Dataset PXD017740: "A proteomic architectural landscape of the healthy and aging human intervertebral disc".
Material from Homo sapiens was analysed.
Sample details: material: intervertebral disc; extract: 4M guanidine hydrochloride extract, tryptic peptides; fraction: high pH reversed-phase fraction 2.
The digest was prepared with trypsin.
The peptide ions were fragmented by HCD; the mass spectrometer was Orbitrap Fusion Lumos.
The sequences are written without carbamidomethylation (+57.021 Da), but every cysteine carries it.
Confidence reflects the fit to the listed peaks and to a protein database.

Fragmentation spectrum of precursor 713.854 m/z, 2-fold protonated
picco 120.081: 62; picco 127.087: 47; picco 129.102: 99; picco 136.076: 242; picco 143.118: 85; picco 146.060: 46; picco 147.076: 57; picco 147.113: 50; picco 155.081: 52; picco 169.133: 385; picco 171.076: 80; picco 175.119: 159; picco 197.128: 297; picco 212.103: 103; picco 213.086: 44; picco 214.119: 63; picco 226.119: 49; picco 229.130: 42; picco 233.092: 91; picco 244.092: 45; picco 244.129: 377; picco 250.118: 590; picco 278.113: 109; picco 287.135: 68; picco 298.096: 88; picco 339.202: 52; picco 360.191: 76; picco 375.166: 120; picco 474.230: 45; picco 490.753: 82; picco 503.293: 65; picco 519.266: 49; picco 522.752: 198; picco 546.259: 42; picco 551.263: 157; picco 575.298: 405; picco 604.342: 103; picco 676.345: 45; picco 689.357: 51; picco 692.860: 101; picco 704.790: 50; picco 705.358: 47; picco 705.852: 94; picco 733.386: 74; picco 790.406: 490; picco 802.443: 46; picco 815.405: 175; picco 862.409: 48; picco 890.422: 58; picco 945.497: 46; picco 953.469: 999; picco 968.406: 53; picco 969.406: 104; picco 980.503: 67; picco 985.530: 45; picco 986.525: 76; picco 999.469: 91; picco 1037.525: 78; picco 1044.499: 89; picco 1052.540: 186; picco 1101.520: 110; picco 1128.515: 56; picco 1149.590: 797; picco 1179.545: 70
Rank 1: NYPVYGETTQVR
Est. probability: 0.99
PTMs: none; Theoretical neutral mass: 1425.6888 Da; Share of listed intensity explained: 58%; Cleavages seen: 8 of 11; Protein: Proteoglycan 4 (PRG4, Q92954); Residues: 1289-1300
Fragment ions:
136.076 → immonium Y
169.133 → internal PV-CO
175.119 → y1
197.128 → internal PV
250.118 → a2
278.113 → b2
360.191 → internal YPV
375.166 → b3
474.230 → b4
503.293 → y4
546.259 → internal PVYGE
575.298 → y10^2+
604.342 → y5
733.386 → y6
790.406 → y7
953.469 → y8
1052.540 → y9
1149.590 → y10